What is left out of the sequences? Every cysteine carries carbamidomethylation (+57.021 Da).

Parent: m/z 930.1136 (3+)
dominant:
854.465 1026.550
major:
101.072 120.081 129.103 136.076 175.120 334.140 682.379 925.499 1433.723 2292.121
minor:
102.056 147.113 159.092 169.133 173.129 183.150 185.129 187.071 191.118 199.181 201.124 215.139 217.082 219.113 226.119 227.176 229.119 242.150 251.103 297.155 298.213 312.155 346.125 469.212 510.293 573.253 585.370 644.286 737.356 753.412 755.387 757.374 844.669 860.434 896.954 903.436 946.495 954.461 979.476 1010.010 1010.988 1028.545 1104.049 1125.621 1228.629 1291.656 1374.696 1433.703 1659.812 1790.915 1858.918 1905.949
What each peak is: 175.120 (y1 +R) | 585.370 (y5) | 946.495 (y8 +MET) | 1433.703 (y12) | 860.434 (y15^2 +GTK) | 1790.915 (y16 +A) | 1905.949 (y17 +D) | 1010.010 (y18^2 +L) | 2292.121 (y20 +SW) | 219.113 (b2 +FA) | 334.140 (b3 +D) | 191.118 (a2) | 101.072 (Imm-Q) | 102.056 (Imm-E) | 120.081 (Imm-F) | 136.076 (Imm-Y) | 159.092 (Imm-W)
Leading candidate: FADYSWLDAGTKPQFDMETPLTVR (0.90)
Modified residues: none
Molecular formula: C127H186N30O39S
Theoretical neutral mass: 2787.3214 Da
Precursor error: -0.9 ppm
Explained intensity: 31%
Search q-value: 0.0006
From protein: Uncharacterized protein (Tb07.26A24.390, Q57X91)
Protein positions: 63-86
Measured neutral mass: 2787.319 Da

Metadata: The sample analysed here came from Trypanosoma brucei. Sample conditions: material: cells; time: bloodstream form. The protein sample was treated with trypsin for digestion. Mass spectrometer: Q Exactive. These are deconvoluted peaks, so an ion of higher charge, the precursor included, can appear at its 1+ m/z.